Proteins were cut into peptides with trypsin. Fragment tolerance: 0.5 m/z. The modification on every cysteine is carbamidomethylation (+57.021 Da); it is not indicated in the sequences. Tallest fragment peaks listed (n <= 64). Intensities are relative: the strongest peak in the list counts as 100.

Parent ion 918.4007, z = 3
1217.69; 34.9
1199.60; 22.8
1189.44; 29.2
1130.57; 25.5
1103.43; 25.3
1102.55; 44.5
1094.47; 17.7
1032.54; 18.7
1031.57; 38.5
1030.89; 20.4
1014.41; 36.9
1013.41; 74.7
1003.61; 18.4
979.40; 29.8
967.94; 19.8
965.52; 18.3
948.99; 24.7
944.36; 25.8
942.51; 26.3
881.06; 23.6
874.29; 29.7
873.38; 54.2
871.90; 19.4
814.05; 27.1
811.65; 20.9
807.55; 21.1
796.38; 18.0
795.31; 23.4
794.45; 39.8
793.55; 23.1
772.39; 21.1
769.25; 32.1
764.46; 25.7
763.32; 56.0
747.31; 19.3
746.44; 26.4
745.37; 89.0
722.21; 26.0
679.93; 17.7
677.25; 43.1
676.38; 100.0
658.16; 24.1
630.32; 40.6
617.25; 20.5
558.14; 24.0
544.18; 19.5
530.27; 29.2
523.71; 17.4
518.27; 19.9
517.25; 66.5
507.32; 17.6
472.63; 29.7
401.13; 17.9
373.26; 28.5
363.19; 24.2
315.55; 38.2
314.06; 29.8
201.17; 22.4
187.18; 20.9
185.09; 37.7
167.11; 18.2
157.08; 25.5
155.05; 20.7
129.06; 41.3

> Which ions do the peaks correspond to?
a1+ or y1-H2O+ = 129.06, b6++ = 315.55, y3+ = 363.19, b7++ = 373.26, b5+ = 517.25, b5+ M+1 = 518.27, b6+ = 630.32, b13++ = 658.16, y6+ = 676.38, y6+ M+1 = 677.25, b7+ = 745.37, b7+ M+1 = 746.44, y7+ = 763.32, y7+ M+1 = 764.46, y14++ = 769.25, b8+ = 873.38, b8+ M+1 = 874.29, b9+ = 944.36, y9+ = 979.40, b10+ = 1031.57, b10+ M+1 = 1032.54, y10+ = 1094.47, a11+ = 1102.55, b11+ = 1130.57, b12-H2O+ = 1199.60, b12+ = 1217.69

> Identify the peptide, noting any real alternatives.
RASSDLDQASVSPSEEDSESPSESEK
Chance of being right: 0.99

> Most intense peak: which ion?
At m/z 676.38 the ion is y6+, which denotes the last 6 residues (PSESEK), charge 1+.

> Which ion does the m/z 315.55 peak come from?
At m/z 315.55: b6++, corresponding to the first 6 residues (RASSDL), charge 2+.

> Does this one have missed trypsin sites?
Yes, 1; the enzyme did not cut after R1.